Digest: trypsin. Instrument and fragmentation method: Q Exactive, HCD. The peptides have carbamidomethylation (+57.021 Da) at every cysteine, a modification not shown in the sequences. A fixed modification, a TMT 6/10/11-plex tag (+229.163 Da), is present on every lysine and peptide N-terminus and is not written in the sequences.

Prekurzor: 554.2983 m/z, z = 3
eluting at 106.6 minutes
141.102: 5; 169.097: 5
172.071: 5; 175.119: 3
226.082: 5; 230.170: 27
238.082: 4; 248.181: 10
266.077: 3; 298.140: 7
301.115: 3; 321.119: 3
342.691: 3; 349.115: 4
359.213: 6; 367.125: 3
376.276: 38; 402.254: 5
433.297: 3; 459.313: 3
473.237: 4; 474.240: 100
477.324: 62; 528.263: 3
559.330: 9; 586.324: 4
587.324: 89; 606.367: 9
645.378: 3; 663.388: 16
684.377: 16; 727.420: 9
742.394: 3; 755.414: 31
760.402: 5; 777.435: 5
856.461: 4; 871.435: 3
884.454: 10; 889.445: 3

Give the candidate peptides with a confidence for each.
1. EDLPAENGETK | 0.99

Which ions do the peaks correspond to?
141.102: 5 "int PA-CO"; 169.097: 5 "int PA"
172.071: 5 "int NG"; 175.119: 3 "?"
226.082: 5 "?"; 230.170: 27 "tag ion"
238.082: 4 "?"; 248.181: 10 "?"
266.077: 3 "?"; 298.140: 7 "int PAE"
301.115: 3 "int ENG"; 321.119: 3 "?"
342.691: 3 "?"; 349.115: 4 "?"
359.213: 6 "b1"; 367.125: 3 "?"
376.276: 38 "y1"; 402.254: 5 "?"
433.297: 3 "?"; 459.313: 3 "y2-H2O"
473.237: 4 "?"; 474.240: 100 "b2"
477.324: 62 "y2"; 528.263: 3 "?"
559.330: 9 "a3"; 586.324: 4 "?"
587.324: 89 "b3"; 606.367: 9 "y3"
645.378: 3 "y4-H2O"; 663.388: 16 "y4"
684.377: 16 "b4"; 727.420: 9 "a5"
742.394: 3 "?"; 755.414: 31 "b5"
760.402: 5 "y5-NH3"; 777.435: 5 "y5"
856.461: 4 "a6"; 871.435: 3 "?"
884.454: 10 "b6"; 889.445: 3 "y6-NH3"

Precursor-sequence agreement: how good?
A theoretical m/z of 554.2980 puts the error at +0.6 ppm.

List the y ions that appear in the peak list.
y1, y2, y3, y4 and y5.

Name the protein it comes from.
Non-histone chromosomal protein HMG-14 (HMGN1, P05114), residues 72 to 82.

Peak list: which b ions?
b1, b2, b3, b4, b5 and b6.